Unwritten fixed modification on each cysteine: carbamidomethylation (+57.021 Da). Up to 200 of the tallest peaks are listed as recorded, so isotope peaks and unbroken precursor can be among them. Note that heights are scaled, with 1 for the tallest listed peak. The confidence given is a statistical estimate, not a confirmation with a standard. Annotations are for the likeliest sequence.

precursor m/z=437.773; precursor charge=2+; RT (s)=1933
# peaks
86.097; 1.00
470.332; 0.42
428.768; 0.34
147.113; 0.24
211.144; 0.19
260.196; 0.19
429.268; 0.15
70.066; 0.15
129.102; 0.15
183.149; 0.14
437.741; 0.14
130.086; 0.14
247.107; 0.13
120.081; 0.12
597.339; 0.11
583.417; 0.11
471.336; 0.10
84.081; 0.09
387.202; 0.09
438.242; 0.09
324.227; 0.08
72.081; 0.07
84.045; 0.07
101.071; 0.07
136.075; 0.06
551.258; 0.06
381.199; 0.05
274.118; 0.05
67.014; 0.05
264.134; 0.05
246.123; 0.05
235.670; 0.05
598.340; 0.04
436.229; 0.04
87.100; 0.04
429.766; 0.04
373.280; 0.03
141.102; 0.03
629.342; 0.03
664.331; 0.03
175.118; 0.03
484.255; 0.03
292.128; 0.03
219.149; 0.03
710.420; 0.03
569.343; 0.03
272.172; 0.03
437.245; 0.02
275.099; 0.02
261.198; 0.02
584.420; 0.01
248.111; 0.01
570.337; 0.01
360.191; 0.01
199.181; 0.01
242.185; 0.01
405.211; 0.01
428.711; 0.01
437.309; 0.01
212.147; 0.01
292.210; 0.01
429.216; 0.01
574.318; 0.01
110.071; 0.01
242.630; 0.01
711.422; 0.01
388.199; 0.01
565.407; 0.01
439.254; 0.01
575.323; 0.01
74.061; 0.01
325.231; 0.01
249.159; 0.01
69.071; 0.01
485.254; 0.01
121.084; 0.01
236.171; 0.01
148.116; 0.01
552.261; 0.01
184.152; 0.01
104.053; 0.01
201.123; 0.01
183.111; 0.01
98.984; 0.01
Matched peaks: 86.10 is Imm-L/I | 470.33 is y4 | 428.77 is parent-H2O 2+ | 147.11 is y1 | 211.14 is int LP | 260.20 is y2 | 429.27 is parent-H2O 2+ M+1 | 70.07 is Imm-P | 129.10 is y1-H2O | 183.15 is int LP-CO | 130.09 is y1-NH3 | 597.34 is b5-H2O | 583.42 is y5 | 471.34 is y4 M+1 | 84.08 is Imm-K-NH3 | 387.20 is b3-H2O | 324.23 is int LPI | 84.05 is Imm-Q-NH3 | 101.07 is a1 | 136.08 is Imm-Y | 274.12 is b2-H2O | 264.13 is a2 | 235.67 is y4 2+ | 598.34 is b5-H2O M+1 | 87.10 is Imm-L/I M+1 | 429.77 is parent-H2O 2+ M+2 | 373.28 is y3 | 484.26 is b4-H2O | 292.13 is b2 | 710.42 is b6-H2O | 275.10 is b2-NH3 | 261.20 is y2 M+1 | 584.42 is y5 M+1 | 242.19 is y2-H2O | 405.21 is b3 | 437.31 is int LPII | 212.15 is int LP M+1 | 292.21 is y5 2+ | 711.42 is b6-H2O M+1 | 325.23 is int LPI M+1 | 485.25 is b4-H2O M+1 | 236.17 is y4 2+ M+1 | 148.12 is y1 M+1 | 184.15 is int LP-CO M+1
Leading candidate: QYLPIIK
How sure: 95%
Alternative assignments: none close
Chemical formula: C43H71N9O10 | Monoisotopic mass: 873.5324 Da | Share of listed intensity explained: 78% | Neutral mass: 873.531 Da

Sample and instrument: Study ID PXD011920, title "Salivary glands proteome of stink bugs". The protease here was trypsin. The mass spectrometer was Q Exactive Plus.